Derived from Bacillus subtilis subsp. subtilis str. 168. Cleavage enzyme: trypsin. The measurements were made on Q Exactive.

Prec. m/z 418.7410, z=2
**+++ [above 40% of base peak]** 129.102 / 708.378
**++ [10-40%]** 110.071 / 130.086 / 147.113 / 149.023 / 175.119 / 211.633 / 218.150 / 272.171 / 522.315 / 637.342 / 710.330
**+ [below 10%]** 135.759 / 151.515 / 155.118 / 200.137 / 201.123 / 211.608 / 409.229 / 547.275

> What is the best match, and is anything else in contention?
#1 KADLHPR | secure

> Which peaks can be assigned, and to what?
708.378 [y6] | 522.315 [y4] | 637.342 [y5] | 272.171 [y2] | 175.119 [y1] | 110.071 [imm H] | 409.229 [y3] | 200.137 [b2]